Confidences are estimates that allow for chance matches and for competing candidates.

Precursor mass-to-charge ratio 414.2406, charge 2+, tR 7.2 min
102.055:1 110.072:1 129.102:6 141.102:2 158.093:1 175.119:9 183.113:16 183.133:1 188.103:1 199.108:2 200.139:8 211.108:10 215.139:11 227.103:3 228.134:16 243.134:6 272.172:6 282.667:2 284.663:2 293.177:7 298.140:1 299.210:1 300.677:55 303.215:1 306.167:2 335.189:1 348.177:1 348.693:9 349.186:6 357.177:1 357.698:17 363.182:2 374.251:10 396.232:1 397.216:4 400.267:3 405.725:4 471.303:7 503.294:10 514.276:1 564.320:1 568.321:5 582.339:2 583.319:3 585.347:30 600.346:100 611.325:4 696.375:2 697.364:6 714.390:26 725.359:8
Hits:
#1 LNPEAKR 0.99
Modified residues: none
Theoretical neutral mass: 826.4661 Da
Precursor mass error: +0.7 ppm
Cleavages seen: 6 of 6
Protein: Tetratricopeptide repeat protein (Amuc_1443, B2UKZ2)
Observed mass: 826.467 Da
Peak annotations: 175.119 -> y(1), 303.215 -> y(2), 374.251 -> y(3), 503.294 -> y(4), 600.346 -> y(5), 300.677 -> y(5)(2+), 714.390 -> y(6), 357.698 -> y(6)(2+), 228.134 -> b(2), 158.093 -> y(1)-NH3, 582.339 -> y(5)-H2O, 583.319 -> y(5)-NH3, 696.375 -> y(6)-H2O, 697.364 -> y(6)-NH3, 348.693 -> y(6)-H2O(2+), 349.186 -> y(6)-NH3(2+), 211.108 -> b(2)-NH3, 200.139 -> a(2), 405.725 -> precursor-NH3(2+), 199.108 -> int. PE-CO, 227.103 -> int. PE, 298.140 -> int. PEA, 102.055 -> Imm-E

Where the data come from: Organism: Akkermansia muciniphila ATCC BAA-835. Sample details: strain: MucT (ATCC BAA-835); material: cells; medium: basal medium; treatment: vehicle control; time: 12 h. Proteins were cut into peptides with trypsin. Spectra were recorded on Orbitrap Exploris 480 using HCD fragmentation.